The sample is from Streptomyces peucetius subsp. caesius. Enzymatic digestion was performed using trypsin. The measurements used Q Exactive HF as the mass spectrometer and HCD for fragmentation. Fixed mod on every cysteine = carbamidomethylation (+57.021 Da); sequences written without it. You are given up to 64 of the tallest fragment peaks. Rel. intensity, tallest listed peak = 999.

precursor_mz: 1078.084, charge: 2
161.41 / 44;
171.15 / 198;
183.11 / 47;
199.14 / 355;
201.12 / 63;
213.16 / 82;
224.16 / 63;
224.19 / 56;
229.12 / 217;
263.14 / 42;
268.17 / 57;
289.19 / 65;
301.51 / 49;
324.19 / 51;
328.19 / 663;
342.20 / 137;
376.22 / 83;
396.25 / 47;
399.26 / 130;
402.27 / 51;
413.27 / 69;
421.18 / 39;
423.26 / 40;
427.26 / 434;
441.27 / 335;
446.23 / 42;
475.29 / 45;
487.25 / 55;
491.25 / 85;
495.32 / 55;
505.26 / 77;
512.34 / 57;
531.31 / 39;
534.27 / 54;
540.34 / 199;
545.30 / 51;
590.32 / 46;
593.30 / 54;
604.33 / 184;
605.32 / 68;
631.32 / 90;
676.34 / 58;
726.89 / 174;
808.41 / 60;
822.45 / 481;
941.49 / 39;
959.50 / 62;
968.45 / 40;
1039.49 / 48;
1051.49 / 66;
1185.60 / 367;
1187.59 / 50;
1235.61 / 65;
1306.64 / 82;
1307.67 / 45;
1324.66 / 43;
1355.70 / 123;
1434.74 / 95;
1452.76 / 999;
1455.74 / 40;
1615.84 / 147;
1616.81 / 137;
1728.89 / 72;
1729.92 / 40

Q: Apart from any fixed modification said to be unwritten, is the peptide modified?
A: No, nothing to report.

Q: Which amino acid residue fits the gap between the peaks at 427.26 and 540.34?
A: Spacing 113.08 -> leucine or isoleucine (L/I), residue mass 113.08.

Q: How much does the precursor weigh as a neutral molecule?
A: Evaluating 2 × (m/z − 1.00728) gives 2154.153 Da.

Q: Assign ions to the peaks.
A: 289.19 is y3 +AAK; 402.27 is y4 +I; 531.31 is y5 +E; 822.45 is y8 +PGH; 959.50 is y9 +H; 1185.60 is y11 +PE; 593.30 is y11^2; 1355.70 is y13 +GL; 1452.76 is y14 +P; 726.89 is y14^2; 1615.84 is y15 +Y; 808.41 is y15^2; 1728.89 is y16 +L; 199.14 is b2 +VV; 328.19 is b3 +E; 427.26 is b4 +V; 540.34 is b5 +L; 201.12 is y2-17; 941.49 is y9-18; 1434.74 is y14-18; 171.15 is a2; 399.26 is a4; 512.34 is a5; 213.16 is internal-VL; 229.12 is internal-VE; 268.17 is internal-PGL; 324.19 is internal-EVL-18; 342.20 is internal-EVL; 376.22 is internal-VLY; 421.18 is internal-EHPG; 441.27 is internal-VEVL; 505.26 is internal-EVLY; 534.27 is internal-PGHEI; 631.32 is internal-PGLPEH

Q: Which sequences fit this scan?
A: {"VVEVLYPGLPEHPGHEIAAK": "confident"}

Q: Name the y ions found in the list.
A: y3, y4, y5, y8, y9, y11, y13, y14, y15 and y16.